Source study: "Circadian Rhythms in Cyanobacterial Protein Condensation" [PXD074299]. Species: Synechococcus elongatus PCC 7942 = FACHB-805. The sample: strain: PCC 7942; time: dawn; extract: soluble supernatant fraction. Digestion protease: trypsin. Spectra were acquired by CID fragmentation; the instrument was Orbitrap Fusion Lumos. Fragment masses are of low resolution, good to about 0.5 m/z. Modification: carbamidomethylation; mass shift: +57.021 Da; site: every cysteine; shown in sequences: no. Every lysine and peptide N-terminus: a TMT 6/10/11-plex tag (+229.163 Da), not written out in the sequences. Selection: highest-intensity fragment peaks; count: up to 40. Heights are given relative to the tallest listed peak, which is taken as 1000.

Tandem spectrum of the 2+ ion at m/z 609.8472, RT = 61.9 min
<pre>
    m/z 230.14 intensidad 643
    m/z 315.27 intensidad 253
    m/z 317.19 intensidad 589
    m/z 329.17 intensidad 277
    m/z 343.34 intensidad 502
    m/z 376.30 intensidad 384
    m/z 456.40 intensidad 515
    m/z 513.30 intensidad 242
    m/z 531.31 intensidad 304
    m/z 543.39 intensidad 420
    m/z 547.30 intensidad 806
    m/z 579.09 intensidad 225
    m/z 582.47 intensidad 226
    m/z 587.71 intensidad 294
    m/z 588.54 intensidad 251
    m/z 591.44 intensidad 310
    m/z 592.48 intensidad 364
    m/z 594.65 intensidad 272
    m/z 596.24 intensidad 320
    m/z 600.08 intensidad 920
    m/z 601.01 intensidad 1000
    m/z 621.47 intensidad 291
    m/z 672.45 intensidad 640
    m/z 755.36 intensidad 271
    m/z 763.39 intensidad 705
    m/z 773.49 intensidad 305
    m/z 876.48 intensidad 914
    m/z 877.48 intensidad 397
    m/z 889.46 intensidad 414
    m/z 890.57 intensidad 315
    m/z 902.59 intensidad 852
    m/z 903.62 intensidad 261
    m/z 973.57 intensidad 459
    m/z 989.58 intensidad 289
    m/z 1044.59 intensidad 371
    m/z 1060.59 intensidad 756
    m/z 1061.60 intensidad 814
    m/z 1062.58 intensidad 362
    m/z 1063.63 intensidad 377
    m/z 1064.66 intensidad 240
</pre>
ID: LISETEAAR (99%)
Modified residues: only the fixed ones
Molecular formula: C49[13C]4H92N13[15N]O18
Precursor mass error: -1.6 ppm
Cleavages seen: 8 of 8
Species: Synechococcus elongatus
Assignments:
ion	m/z
a1	315.27
y3	317.19
b1	343.34
b2	456.40
b3	543.39
y5	547.30
precursor-H2O++	601.01
b4	672.45
b5-H2O	755.36
y7	763.39
b5	773.49
y8	876.48
y8 isotope	877.48
b6	902.59
b6 isotope	903.62
b7	973.57
b8	1044.59